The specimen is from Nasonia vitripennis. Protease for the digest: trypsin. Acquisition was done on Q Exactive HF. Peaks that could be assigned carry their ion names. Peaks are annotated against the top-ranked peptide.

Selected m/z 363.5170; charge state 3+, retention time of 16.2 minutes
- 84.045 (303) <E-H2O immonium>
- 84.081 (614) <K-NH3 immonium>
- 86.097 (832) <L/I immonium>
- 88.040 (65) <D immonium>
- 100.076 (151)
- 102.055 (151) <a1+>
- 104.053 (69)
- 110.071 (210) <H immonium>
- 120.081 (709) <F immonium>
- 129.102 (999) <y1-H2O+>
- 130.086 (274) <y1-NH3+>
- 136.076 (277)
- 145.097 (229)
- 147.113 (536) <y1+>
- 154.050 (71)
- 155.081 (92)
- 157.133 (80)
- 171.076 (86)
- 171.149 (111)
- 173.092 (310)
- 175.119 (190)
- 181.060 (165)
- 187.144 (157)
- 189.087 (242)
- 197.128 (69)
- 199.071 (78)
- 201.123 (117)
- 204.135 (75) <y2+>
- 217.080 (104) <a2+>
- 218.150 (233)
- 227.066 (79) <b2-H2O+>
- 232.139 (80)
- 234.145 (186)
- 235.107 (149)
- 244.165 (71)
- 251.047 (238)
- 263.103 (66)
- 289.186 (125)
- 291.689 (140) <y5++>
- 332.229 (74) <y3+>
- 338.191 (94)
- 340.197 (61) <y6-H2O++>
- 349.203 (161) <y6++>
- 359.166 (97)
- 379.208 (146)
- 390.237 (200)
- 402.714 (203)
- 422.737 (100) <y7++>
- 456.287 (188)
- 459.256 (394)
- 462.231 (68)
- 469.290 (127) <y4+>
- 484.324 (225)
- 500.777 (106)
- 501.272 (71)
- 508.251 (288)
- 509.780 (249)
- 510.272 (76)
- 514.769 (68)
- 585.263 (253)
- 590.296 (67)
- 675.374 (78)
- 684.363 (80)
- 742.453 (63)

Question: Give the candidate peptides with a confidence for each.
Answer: EDFDLHKGK
Confidence: near certain
Looks chimeric with: SDRPELTAAK, 3+, precursor 363.20. Ions: y2+ 218.150, y3+ 289.186, b3+ 359.166, y4+ 390.237, b5+ 585.263